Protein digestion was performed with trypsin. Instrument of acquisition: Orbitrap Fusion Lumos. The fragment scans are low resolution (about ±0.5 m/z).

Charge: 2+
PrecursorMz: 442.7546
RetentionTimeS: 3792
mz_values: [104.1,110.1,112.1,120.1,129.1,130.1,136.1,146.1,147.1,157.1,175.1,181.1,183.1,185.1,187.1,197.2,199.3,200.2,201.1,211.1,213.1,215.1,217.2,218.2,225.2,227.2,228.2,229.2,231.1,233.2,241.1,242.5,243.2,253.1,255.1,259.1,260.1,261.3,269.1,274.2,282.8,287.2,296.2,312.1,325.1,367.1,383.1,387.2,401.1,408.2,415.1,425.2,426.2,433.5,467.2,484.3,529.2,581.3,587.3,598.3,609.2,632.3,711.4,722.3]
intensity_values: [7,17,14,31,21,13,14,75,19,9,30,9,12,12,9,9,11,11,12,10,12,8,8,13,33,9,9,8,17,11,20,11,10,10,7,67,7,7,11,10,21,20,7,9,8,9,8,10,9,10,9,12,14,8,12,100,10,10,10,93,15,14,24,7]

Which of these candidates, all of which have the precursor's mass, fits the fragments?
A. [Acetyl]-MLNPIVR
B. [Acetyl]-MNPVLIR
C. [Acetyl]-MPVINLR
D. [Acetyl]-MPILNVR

Answer A: [Acetyl]-MLNPIVR. Matched fragment ions of the b and y series: 9 for A, 4 for B, 2 for C and 3 for D.

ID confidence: high
Fragment matches: 175.1 y1+ +R; 274.2 y2+ +V; 387.2 y3+ +I; 484.3 y4+ +P; 598.3 y5+ +N; 711.4 y6+ +L; 287.2 b2+ +[Acetyl]-ML; 401.1 b3+ +N; 157.1 y1-H2O+; 269.1 b2-H2O+; 383.1 b3-H2O+; 146.1 a1+; 259.1 a2+; 104.1 imm. M